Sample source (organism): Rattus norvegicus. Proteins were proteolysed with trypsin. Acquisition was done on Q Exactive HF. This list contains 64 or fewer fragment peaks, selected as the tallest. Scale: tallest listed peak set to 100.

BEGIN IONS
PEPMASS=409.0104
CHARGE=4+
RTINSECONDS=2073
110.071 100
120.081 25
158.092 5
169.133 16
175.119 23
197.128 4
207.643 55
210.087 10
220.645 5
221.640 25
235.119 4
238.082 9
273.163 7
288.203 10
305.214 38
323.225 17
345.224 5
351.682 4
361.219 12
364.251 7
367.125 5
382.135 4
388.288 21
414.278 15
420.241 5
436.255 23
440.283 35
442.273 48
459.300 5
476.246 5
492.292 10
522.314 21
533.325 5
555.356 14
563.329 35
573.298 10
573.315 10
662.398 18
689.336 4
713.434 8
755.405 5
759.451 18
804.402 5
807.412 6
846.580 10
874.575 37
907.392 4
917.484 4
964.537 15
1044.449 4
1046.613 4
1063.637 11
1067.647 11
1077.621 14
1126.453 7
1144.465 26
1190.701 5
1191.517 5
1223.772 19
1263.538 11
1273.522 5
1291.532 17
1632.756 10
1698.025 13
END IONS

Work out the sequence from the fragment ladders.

A precursor at m/z 409.0104 with charge 4+ means a neutral mass of 1632.012 Da.

y ions read from the C-terminal end; the starting point is water plus a proton (19.018):
y1 175.119: +156.101 = R
y3 345.224: +170.105 = a gap that could be A + V, or G + L/I
y4 492.292: +147.068 = F
y5 563.329: +71.037 = A
y6 662.398: +99.069 = V
y7 759.451: +97.053 = P
MH+ exceeds the last y ion by 873.57, corresponding to a gap that could be H + K(+304.21), after taking off the terminal +304.21

b series, read from the N-terminus, beginning at a proton (1.007):
b1 442.273: +441.266 = H with the terminal +304.21
b2 874.575: +432.302 = K(+304.21)

These steps get as far as [TMTpro]-HK[TMTpro]PVAF{170.105}R, leaving the gaps open.

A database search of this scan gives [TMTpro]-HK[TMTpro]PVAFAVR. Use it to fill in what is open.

170.105: AV, 170.106 by calculation
Its calculated mass is 1632.012 Da, and the precursor gives 1632.012.

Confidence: 99%
Annotation: 110.071 (immonium H) | 120.081 (immonium F) | 158.092 (y_1-NH3+) | 175.119 (y_1+) | 221.640 (b_1++) | 305.214 (intact tag) | 345.224 (y_3+) | 414.278 (a_1+) | 442.273 (b_1+) | 492.292 (y_4+) | 563.329 (y_5+) | 662.398 (y_6+) | 759.451 (y_7+) | 846.580 (a_2+) | 874.575 (b_2+)